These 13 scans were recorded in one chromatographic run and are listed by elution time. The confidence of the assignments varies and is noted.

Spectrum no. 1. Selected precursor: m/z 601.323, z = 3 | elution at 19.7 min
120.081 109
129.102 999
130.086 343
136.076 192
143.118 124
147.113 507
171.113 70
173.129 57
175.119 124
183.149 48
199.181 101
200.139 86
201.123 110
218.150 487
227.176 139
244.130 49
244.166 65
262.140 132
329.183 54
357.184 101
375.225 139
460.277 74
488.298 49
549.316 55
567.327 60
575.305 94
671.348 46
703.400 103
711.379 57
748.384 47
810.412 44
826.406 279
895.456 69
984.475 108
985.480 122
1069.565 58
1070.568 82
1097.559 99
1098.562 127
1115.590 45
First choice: EARPISGDTGLKDIEAK selected as M+2 0.99
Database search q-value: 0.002
Matched peaks:
* 129.102 = y1-H2O
* 130.086 = y1-NH3
* 143.118 = internal GL-CO
* 147.113 = y1
* 171.113 = internal GL
* 200.139 = y2-H2O
* 201.123 = y2-NH3
* 218.150 = y2
* 244.130 = internal KD
* 329.183 = y3-H2O
* 460.277 = y4
* 549.316 = b5-H2O
* 567.327 = b5
* 575.305 = y5
* 703.400 = y6
* 711.379 = b7
* 826.406 = b8
* 984.475 = b10
* 985.480 = b10 13C
* 1069.565 = a11
* 1070.568 = a11 13C
* 1097.559 = b11
* 1098.562 = b11 13C

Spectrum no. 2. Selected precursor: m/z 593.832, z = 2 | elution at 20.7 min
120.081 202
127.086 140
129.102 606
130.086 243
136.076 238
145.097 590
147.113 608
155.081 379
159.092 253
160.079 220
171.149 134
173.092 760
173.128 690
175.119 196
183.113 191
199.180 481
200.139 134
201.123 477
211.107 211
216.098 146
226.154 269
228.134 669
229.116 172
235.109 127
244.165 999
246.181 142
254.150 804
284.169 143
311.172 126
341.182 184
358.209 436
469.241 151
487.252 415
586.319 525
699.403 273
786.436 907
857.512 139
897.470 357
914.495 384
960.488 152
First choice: ATVQSIVENPK selected as M+1 0.90
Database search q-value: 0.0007
Matched peaks:
* 129.102 = y1-H2O
* 130.086 = y1-NH3
* 145.097 = a2
* 147.113 = y1
* 155.081 = b2-H2O
* 173.092 = b2
* 173.128 = internal TV-CO
* 183.113 = internal TV-H2O
* 200.139 = internal VQ-CO
* 201.123 = internal TV
* 211.107 = internal VE-H2O
* 216.098 = internal QS
* 226.154 = y2-H2O
* 228.134 = internal VQ
* 229.116 = internal VE
* 244.165 = y2
* 254.150 = b3-H2O
* 341.182 = y3-NH3
* 358.209 = y3
* 469.241 = b5-H2O
* 487.252 = b5
* 586.319 = y5
* 699.403 = b7
* 786.436 = y7
* 897.470 = y8-NH3
* 914.495 = y8

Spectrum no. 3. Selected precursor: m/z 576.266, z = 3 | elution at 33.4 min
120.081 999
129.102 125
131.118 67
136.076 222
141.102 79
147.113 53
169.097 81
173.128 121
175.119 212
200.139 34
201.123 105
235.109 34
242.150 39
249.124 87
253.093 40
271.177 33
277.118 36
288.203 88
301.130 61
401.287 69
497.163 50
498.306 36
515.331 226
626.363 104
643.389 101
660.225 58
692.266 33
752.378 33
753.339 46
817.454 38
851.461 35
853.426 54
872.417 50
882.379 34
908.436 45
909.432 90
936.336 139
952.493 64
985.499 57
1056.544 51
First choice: FEYHDEDFQNLLR selected as M+1 0.99
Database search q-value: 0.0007
Matched peaks:
* 120.081 = immonium F
* 136.076 = immonium Y
* 175.119 = y1
* 249.124 = a2
* 253.093 = internal HD
* 271.177 = y2-NH3
* 277.118 = b2
* 288.203 = y2
* 301.130 = internal YH
* 401.287 = y3
* 497.163 = internal HDED
* 498.306 = y4-NH3
* 515.331 = y4
* 626.363 = y5-NH3
* 643.389 = y5
* 692.266 = b5
* 936.336 = b7

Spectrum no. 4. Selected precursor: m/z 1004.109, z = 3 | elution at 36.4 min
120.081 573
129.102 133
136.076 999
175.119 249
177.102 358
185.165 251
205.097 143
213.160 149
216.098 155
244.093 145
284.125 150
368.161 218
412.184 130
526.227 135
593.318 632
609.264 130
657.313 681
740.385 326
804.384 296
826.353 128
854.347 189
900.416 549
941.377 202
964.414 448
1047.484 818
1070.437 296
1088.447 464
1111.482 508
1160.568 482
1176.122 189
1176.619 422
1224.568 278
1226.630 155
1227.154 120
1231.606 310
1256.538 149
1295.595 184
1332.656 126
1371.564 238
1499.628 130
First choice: GFYADYHSFPADQNTALFC(+57.02)FPTHM(+15.99)R selected as M+1 0.98
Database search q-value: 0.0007
Matched peaks:
* 120.081 = immonium F
* 136.076 = immonium Y
* 175.119 = y1
* 177.102 = a2
* 205.097 = b2
* 216.098 = internal NT
* 244.093 = internal DQ
* 284.125 = internal PAD
* 368.161 = b3
* 412.184 = internal PADQ
* 526.227 = internal PADQN
* 593.318 = y5-CH4SO
* 657.313 = y5
* 740.385 = y6-CH4SO
* 804.384 = y6
* 826.353 = a7
* 854.347 = b7
* 900.416 = y7-CH4SO
* 941.377 = b8
* 964.414 = y7
* 1047.484 = y8-CH4SO
* 1070.437 = b9-H2O
* 1088.447 = b9
* 1111.482 = y8
* 1160.568 = y9-CH4SO
* 1224.568 = y9
* 1231.606 = y10-CH4SO
* 1256.538 = b11
* 1295.595 = y10
* 1332.656 = y11-CH4SO
* 1371.564 = b12
* 1499.628 = b13

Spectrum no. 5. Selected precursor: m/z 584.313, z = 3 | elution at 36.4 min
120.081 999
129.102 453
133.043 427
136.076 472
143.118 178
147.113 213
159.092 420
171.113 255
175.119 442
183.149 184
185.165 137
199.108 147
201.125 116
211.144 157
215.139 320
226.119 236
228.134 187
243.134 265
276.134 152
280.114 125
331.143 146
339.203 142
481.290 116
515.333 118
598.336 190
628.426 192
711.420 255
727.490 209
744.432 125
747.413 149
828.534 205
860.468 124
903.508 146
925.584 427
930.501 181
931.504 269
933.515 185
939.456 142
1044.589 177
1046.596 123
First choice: LGC(+57.02)FGAVIADVNDLKR selected as M+3 0.65 or anything else 0.35
Matched peaks:
* 120.081 = immonium F
* 133.043 = immonium C(cam)
* 143.118 = a2
* 171.113 = b2
* 175.119 = y1
* 228.134 = internal GAV
* 276.134 = internal FGA
* 331.143 = b3
* 744.432 = y6
* 930.501 = y8
* 931.504 = y8 13C

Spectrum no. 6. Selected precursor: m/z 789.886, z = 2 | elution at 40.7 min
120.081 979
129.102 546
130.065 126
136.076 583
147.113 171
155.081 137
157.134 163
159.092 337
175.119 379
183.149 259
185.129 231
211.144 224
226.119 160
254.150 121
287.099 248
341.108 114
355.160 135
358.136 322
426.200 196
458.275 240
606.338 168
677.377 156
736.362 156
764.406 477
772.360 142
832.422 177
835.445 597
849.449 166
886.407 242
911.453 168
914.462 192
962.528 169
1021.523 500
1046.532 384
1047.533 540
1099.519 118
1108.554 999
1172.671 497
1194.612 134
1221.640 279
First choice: N(+0.98)GNALSWASAGGLGFR 0.80 or NGN(+0.98)ALSWASAGGLGFR 0.15
The fragments leave the site open.
Matched peaks (first sequence):
* 120.081 = immonium F
* 157.134 = internal AL-CO
* 159.092 = immonium W
* 175.119 = y1
* 185.129 = internal AL
* 287.099 = b3
* 341.108 = b4-NH3
* 358.136 = b4
* 606.338 = y6
* 677.377 = y7
* 764.406 = y8
* 835.445 = y9
* 1021.523 = y10
* 1108.554 = y11
* 1221.640 = y12

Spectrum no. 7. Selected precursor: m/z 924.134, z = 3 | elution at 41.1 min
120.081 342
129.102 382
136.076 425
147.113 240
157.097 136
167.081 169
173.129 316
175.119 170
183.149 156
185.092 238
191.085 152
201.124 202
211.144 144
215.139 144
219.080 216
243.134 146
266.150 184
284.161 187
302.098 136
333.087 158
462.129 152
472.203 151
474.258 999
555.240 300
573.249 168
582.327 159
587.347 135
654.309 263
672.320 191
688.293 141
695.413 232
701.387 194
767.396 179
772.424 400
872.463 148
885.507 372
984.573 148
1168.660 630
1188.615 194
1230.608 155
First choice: TVDGEAVILC(+57.02)GDEIEPSVIANIPTEK selected as M+1 0.90
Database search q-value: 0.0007
Matched peaks:
* 129.102 = y1-H2O
* 147.113 = y1
* 157.097 = internal PS-CO
* 167.081 = internal PS-H2O
* 173.129 = a2
* 183.149 = internal IP-CO
* 185.092 = internal PS
* 201.124 = b2
* 211.144 = internal IP
* 215.139 = internal EI-CO
* 243.134 = internal EI
* 266.150 = internal PSV-H2O
* 284.161 = internal PSV
* 302.098 = internal DGE
* 333.087 = internal C(+57.02)GD
* 462.129 = internal C(+57.02)GDE
* 474.258 = y4
* 555.240 = b6-H2O
* 573.249 = b6
* 582.327 = internal PSVIAN
* 587.347 = y5
* 654.309 = b7-H2O
* 672.320 = b7
* 701.387 = y6
* 767.396 = b8-H2O
* 772.424 = y7
* 885.507 = y8
* 984.573 = y9
* 1168.660 = y11

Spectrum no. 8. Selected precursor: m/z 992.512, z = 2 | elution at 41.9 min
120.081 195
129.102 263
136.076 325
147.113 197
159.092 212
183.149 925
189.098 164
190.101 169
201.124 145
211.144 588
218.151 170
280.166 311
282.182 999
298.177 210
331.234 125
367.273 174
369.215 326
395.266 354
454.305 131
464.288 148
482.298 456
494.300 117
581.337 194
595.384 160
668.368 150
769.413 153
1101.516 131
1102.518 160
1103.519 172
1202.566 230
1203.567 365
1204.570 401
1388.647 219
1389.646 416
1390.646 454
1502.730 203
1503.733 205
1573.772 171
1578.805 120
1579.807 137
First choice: LSPIALWTTDDTSSYLAK selected as M+2 0.99
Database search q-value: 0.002
Matched peaks:
* 129.102 = y1-H2O
* 136.076 = immonium Y
* 147.113 = y1
* 159.092 = immonium W
* 201.124 = b2
* 218.151 = y2
* 280.166 = b3-H2O
* 282.182 = internal PIA
* 298.177 = b3
* 331.234 = y3
* 369.215 = internal SPIA
* 395.266 = internal PIAL
* 454.305 = a5
* 464.288 = b5-H2O
* 482.298 = b5
* 494.300 = y4
* 581.337 = y5
* 595.384 = b6
* 668.368 = y6
* 769.413 = y7

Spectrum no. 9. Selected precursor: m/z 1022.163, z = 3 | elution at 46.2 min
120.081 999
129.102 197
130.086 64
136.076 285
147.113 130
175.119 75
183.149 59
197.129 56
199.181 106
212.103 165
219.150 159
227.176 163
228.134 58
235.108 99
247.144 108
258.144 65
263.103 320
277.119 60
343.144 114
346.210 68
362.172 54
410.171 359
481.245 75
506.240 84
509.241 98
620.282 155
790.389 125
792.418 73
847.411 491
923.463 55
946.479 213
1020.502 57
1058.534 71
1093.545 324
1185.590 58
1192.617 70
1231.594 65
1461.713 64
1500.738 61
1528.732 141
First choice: FDFVFEYPRPVMPNMVFVGGINC(+57.02)AQK selected as M+2 0.70 or FDFVFEYPRPVMPN(+0.98)MVFVGGINC(+57.02)AQK selected as M+1 0.30
The extra dalton could be deamidation or an isotope peak.
From protein: glucuronosyltransferase (UGT1A1, A0A8V0Y848)
Location: 611-636
Matched peaks (first sequence):
* 120.081 = immonium F
* 129.102 = y1-H2O
* 130.086 = y1-NH3
* 136.076 = immonium Y
* 147.113 = y1
* 197.129 = internal PV
* 212.103 = internal PN
* 219.150 = internal FV-CO
* 228.134 = internal IN
* 235.108 = a2
* 247.144 = internal FV
* 258.144 = y2-NH3
* 263.103 = b2
* 277.119 = internal FE
* 343.144 = internal MPN
* 346.210 = y3
* 362.172 = internal DFV
* 410.171 = b3
* 481.245 = a4
* 506.240 = y4
* 509.241 = b4
* 620.282 = y5
* 790.389 = y7
* 847.411 = y8
* 946.479 = y9
* 1093.545 = y10
* 1192.617 = y11
* 1500.738 = a12
* 1528.732 = b12

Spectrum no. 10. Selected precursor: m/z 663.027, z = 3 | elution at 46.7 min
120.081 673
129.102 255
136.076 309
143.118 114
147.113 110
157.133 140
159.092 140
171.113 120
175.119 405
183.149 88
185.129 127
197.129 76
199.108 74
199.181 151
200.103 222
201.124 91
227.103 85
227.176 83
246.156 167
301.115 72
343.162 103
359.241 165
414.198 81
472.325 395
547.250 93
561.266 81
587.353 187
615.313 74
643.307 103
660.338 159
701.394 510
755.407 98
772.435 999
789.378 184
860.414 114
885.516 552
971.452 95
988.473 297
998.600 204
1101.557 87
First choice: IGFENVEAQLLANDLLAR selected as M+1 0.99
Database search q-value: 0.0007
Matched peaks:
* 120.081 = immonium F
* 143.118 = a2
* 157.133 = internal LA-CO
* 171.113 = b2
* 175.119 = y1
* 185.129 = internal LA
* 199.181 = internal LL-CO
* 200.103 = internal AQ
* 227.176 = internal LL
* 246.156 = y2
* 301.115 = internal AND
* 343.162 = internal ENV
* 359.241 = y3
* 414.198 = internal NVEA
* 472.325 = y4
* 561.266 = b5
* 587.353 = y5
* 643.307 = b6-NH3
* 660.338 = b6
* 701.394 = y6
* 755.407 = y7-NH3
* 772.435 = y7
* 789.378 = b7
* 860.414 = b8
* 885.516 = y8
* 971.452 = b9-NH3
* 988.473 = b9
* 998.600 = y9
* 1101.557 = b10

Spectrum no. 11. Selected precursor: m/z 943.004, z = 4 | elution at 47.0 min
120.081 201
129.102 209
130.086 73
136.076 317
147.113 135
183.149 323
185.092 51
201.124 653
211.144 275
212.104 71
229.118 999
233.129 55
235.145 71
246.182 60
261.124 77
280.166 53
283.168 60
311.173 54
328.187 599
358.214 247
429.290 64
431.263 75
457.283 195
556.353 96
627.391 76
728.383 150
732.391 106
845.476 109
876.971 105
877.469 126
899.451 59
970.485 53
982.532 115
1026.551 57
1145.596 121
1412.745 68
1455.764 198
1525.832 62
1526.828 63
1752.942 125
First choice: DLVYPIFVVAGENVKEEIPSLPNVYHLSVDNAVK selected as M+1 0.90
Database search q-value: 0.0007
Matched peaks:
* 120.081 = immonium F
* 129.102 = y1-H2O
* 130.086 = y1-NH3
* 136.076 = immonium Y
* 147.113 = y1
* 183.149 = internal PI-CO
* 185.092 = internal PS
* 201.124 = a2
* 211.144 = internal PI
* 212.104 = internal PN
* 229.118 = b2
* 233.129 = internal YP-CO
* 246.182 = y2
* 261.124 = internal YP
* 311.173 = internal PNV
* 328.187 = b3
* 358.214 = internal PIF
* 431.263 = y4
* 457.283 = internal PIFV
* 556.353 = internal PIFVV
* 627.391 = internal PIFVVA
* 728.383 = y13++
* 732.391 = y7
* 845.476 = y8
* 876.971 = y16++
* 877.469 = y16++ 13C
* 982.532 = y9
* 1145.596 = y10
* 1455.764 = y13
* 1752.942 = y16

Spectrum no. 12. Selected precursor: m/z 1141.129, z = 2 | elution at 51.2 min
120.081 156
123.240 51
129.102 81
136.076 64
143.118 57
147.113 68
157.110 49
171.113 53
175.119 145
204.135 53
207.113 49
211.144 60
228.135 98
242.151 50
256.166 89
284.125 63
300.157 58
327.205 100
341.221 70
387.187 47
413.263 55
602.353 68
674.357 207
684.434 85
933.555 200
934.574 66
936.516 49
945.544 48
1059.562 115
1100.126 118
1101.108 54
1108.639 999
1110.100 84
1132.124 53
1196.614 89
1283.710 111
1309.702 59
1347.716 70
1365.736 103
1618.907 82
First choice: RQM(+15.99)VFGIVTAIDLLNFVTAR selected as M+1 0.60 or anything else 0.40
Matched peaks:
* 120.081 = immonium F
* 157.110 = y1-H2O
* 175.119 = y1
* 674.357 = b12++
* 933.555 = y8
* 1132.124 = parent-NH3++
* 1283.710 = b12-CH4SO
* 1347.716 = b12

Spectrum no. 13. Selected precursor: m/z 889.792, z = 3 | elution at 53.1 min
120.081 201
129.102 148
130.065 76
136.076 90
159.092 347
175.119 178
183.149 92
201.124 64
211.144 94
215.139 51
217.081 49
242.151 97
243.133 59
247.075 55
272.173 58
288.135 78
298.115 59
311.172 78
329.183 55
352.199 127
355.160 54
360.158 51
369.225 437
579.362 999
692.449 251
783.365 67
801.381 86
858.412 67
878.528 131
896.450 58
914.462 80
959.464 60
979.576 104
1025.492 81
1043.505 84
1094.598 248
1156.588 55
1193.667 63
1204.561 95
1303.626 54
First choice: EWEDKIIELMDAVDTWIPLPPR selected as M+1 0.99
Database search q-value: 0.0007
Matched peaks:
* 159.092 = immonium W
* 175.119 = y1
* 183.149 = internal IP-CO
* 211.144 = internal IP
* 215.139 = internal IE-CO
* 217.081 = internal DT
* 243.133 = internal IE
* 247.075 = internal MD
* 272.173 = y2
* 288.135 = a2
* 352.199 = y3-NH3
* 360.158 = internal LMD
* 369.225 = y3
* 579.362 = y5
* 692.449 = y6
* 783.365 = b6-H2O
* 801.381 = b6
* 878.528 = y7
* 896.450 = b7-H2O
* 914.462 = b7
* 979.576 = y8
* 1025.492 = b8-H2O
* 1043.505 = b8
* 1094.598 = y9
* 1156.588 = b9
* 1193.667 = y10

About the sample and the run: enzyme=trypsin. Tandem mass spectra were obtained on Q Exactive HF by means of HCD fragmentation.